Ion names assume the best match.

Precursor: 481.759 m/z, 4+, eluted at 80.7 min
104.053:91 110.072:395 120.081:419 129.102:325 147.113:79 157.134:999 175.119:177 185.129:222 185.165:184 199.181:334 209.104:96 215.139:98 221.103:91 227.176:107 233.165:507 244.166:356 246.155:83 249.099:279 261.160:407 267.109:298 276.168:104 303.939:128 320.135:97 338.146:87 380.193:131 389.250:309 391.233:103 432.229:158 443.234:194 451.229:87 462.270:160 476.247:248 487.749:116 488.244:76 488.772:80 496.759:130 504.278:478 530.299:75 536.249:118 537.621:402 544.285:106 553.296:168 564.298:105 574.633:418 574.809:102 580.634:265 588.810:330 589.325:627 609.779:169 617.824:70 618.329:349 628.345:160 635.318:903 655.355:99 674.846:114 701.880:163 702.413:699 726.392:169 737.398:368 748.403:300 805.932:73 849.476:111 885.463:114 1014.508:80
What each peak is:
  104.053 M immonium
  110.072 H immonium
  120.081 F immonium
  157.134 a2
  175.119 y1
  185.129 b2
  209.104 int(HA)
  215.139 int(LT)
  249.099 int(EH-H2O)
  267.109 int(EH)
  276.168 y2
  320.135 int(EHA-H2O)
  338.146 int(EHA)
  380.193 int(LEH)
  389.250 y3
  443.234 y7 2+
  451.229 b4
  504.278 y4
  537.621 y13 3+
  564.298 y9 2+
  580.634 y14 3+
  588.810 b10 2+
  618.329 y15 3+
  628.345 y10 2+
  635.318 y5
  701.880 y11 2+
  737.398 y12 2+
  748.403 y6
  805.932 y13 2+
  885.463 y7
  1014.508 y8
Suggested sequence: ALEHAFKLEHIMDLTR
Match probability: 99%
Calculated monoisotopic mass: 1923.0037 Da | Cleavages seen: 15 of 15 | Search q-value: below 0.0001 | From protein: Cytoplasmic dynein 1 heavy chain 1 (Dync1h1, Q9JHU4) | Organism: Mus musculus | Observed mass: 1923.007 Da | Residues the ladder does not order: none

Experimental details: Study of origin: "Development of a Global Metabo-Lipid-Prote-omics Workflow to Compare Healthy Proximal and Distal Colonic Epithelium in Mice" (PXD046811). Source organism: Mus musculus. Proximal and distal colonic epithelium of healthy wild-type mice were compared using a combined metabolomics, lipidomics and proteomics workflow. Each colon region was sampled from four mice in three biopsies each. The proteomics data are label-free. Recorded for this sample: genotype: wild type; health: healthy. The protein sample was treated with trypsin for digestion. Spectra from Q Exactive HF-X, fragmentation method HCD.